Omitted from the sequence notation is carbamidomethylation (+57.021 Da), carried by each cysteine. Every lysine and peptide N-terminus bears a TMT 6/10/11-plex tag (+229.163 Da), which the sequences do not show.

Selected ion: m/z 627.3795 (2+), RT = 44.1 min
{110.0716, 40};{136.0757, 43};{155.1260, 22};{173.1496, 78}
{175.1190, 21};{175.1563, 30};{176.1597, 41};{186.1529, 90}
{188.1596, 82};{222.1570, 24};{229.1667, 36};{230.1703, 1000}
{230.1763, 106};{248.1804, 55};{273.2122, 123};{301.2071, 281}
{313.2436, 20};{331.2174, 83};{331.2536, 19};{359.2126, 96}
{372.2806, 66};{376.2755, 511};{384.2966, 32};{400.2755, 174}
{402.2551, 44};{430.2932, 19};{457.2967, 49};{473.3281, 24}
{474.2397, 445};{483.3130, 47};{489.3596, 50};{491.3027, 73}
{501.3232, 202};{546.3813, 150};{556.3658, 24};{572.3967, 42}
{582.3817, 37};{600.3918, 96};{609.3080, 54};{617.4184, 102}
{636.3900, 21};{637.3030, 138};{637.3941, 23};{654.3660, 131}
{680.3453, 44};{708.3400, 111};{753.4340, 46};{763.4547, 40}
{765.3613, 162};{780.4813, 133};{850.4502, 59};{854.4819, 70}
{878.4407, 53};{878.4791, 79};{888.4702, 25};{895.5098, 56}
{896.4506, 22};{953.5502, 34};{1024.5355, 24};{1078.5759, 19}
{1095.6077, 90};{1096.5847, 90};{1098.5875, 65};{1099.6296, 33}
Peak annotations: 376.28 is y1; 491.30 is y2; 654.37 is y3; 753.43 is y4; 854.48 is y5; 953.55 is y6; 301.21 is b1; 400.28 is b2; 501.32 is b3; 600.39 is b4; 763.45 is b5; 878.48 is b6; 483.31 is b3-18; 582.38 is b4-18; 273.21 is a1; 372.28 is a2; 473.33 is a3; 572.40 is a4; 136.08 is immonium Y; 230.17 is cleaved tag
Call: AVTVYDK - confident, 99%
Chemical formula: C52[13C]8H98N10[15N]2O16 | Calculated monoisotopic mass: 1252.7433 Da | Mass error: +0.9 ppm | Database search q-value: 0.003

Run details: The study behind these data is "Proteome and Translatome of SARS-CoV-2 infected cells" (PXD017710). The sample comes from Homo sapiens. Sample details: run type: fraction series; material: cells; fraction: 4. The proteins underwent trypsin digestion. The mass spectrometer used was Q Exactive HF, with HCD as the fragmentation method.